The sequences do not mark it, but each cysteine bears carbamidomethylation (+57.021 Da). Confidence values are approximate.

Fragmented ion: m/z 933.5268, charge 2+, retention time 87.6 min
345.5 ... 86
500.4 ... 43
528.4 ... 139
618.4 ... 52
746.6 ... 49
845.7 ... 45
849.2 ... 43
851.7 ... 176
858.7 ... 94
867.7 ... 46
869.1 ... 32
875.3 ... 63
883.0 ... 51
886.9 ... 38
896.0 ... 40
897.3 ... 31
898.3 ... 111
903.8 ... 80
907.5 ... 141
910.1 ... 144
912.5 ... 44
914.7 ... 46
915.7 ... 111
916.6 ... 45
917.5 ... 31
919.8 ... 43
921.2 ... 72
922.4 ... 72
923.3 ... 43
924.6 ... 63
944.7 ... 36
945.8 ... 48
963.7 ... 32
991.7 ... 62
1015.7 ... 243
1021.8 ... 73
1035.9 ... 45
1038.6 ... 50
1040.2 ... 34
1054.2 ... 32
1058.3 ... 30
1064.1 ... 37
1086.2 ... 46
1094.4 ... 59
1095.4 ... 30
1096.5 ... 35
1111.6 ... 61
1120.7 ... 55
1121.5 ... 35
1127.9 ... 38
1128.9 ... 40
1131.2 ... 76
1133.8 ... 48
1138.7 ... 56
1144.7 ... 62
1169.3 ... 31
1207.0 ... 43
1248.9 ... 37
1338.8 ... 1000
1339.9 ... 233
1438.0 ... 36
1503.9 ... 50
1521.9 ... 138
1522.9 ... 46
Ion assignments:
345.5 → y(3)
618.4 → y(5)
746.6 → y(6)
845.7 → y(7)
944.7 → y(8)
1015.7 → y(9)
1128.9 → y(10)
1338.8 → y(12)
1438.0 → y(13)
869.1 → y(16)²⁺
528.4 → b(5)
851.7 → b(8)
1021.8 → b(10)
1120.7 → b(11)
1248.9 → b(12)
1521.9 → b(14)
1111.6 → y(10)-NH3
1503.9 → b(14)-H2O
500.4 → a(5)
924.6 → parent-H2O²⁺
1121.5 → b(11) isotope
1339.9 → y(12) isotope
1522.9 → b(14) isotope
Candidate: EGLEVPLIAVVQWSTPK
Confidence in the match: high, 99%
Next best: -
Formula: C87H140N20O25
Calculated monoisotopic mass: 1865.0299 Da
Precursor error: +4.9 ppm
Cleavages seen: 10 of 16
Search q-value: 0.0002
Neutral mass: 1865.039 Da

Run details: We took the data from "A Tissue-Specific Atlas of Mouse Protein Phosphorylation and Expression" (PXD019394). The sample was taken from Mus musculus. Enzymatic digestion was performed using trypsin. Spectra from LTQ Orbitrap, fragmentation method CID. The fragment scans are low resolution (about ±0.5 m/z).